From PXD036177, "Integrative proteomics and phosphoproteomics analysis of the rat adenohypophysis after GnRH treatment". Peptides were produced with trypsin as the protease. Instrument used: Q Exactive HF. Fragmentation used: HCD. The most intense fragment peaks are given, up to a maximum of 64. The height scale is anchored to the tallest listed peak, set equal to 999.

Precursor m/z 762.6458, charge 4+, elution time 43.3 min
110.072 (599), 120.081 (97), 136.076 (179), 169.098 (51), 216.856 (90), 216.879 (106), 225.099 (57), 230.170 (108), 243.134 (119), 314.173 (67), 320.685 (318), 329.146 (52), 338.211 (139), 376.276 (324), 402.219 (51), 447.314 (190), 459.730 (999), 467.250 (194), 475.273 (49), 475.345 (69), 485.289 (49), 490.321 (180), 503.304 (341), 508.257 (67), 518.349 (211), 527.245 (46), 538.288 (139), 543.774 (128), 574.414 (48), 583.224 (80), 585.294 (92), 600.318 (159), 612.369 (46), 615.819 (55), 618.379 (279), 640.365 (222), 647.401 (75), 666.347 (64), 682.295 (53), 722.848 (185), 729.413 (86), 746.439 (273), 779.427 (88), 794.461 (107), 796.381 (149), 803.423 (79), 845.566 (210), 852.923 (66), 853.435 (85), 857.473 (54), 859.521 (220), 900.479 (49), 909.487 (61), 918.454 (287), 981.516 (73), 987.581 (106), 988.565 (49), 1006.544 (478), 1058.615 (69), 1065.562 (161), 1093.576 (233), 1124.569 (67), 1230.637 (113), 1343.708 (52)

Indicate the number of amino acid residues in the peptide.
The peptide has 23 residues.

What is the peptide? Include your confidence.
(tmt)-TTAHYDPATQEFILHSPDFEAAK(tmt)
Assignment confidence: 99%

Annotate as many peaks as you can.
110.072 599 Imm-H
120.081 97 Imm-F
136.076 179 Imm-Y
169.098 51 int PA
216.856 90 unassigned
216.879 106 unassigned
225.099 57 int HS
230.170 108 intact tag
243.134 119 unassigned
314.173 67 unassigned
320.685 318 b4^2
329.146 52 unassigned
338.211 139 unassigned
376.276 324 y1
402.219 51 b5^2
447.314 190 y2
459.730 999 b6^2
467.250 194 unassigned
475.273 49 unassigned
475.345 69 unassigned
485.289 49 b3-H2O
490.321 180 unassigned
503.304 341 b3
508.257 67 b7^2
518.349 211 y3
527.245 46 int PATQE
538.288 139 y8-H2O^2
543.774 128 b8^2
574.414 48 unassigned
583.224 80 unassigned
585.294 92 b9-H2O^2
600.318 159 unassigned
612.369 46 a4
615.819 55 y9^2
618.379 279 unassigned
640.365 222 b4
647.401 75 y4
666.347 64 unassigned
682.295 53 unassigned
722.848 185 b11^2
729.413 86 unassigned
746.439 273 unassigned
779.427 88 unassigned
794.461 107 y5
796.381 149 b12^2
803.423 79 b5
845.566 210 unassigned
852.923 66 b13^2
853.435 85 unassigned
857.473 54 unassigned
859.521 220 unassigned
900.479 49 b14-H2O^2
909.487 61 y6
918.454 287 b6
981.516 73 y15^2
987.581 106 unassigned
988.565 49 unassigned
1006.544 478 y7
1058.615 69 unassigned
1065.562 161 y17^2
1093.576 233 y8
1124.569 67 unassigned
1230.637 113 y9
1343.708 52 y10

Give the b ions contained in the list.
b3, b4, b5, b6, b7, b8, b11, b12 and b13.